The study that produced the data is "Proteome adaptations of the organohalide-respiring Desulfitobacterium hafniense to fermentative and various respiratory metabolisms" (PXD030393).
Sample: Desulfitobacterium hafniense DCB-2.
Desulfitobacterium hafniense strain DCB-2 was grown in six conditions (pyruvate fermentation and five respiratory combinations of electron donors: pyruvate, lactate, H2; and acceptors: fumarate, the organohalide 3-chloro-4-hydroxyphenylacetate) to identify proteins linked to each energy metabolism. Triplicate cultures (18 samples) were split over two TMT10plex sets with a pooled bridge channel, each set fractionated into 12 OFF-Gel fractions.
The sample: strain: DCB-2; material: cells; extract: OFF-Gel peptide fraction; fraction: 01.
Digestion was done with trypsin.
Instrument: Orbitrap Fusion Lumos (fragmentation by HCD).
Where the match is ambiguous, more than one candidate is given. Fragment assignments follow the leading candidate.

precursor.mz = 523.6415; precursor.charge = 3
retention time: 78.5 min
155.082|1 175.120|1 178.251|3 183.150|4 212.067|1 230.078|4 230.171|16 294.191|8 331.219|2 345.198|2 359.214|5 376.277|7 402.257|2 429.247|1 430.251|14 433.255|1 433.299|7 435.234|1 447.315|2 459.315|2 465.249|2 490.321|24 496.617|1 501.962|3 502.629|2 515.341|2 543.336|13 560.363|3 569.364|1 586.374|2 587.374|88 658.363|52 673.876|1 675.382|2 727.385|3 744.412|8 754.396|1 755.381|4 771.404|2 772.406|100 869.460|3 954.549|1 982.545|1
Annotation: 155.08 (internal-PG); 230.08 (internal-DN); 230.17 (tag ion); 294.19 (y4^2); 331.22 (a1); 359.21 (b1); 376.28 (y1); 402.26 (a2); 430.25 (b2); 433.30 (y2); 490.32 (y3); 515.34 (a3); 543.34 (b3); 569.36 (y4-18); 587.37 (y4); 658.36 (b4); 744.41 (a5); 754.40 (b5-18); 755.38 (b5-17); 772.41 (b5); 869.46 (b6); 954.55 (a7); 982.55 (b7)
Suggested sequence: (tmt)-EALDNPLPGGK(tmt)
Confidence: 99%
Mods: a TMT 6/10/11-plex tag on the N-terminus and a TMT 6/10/11-plex tag on K11
Theoretical neutral mass: 1567.8976 Da
Mass error: +3.3 ppm
Intensity explained: 90%
Neutral mass: 1567.903 Da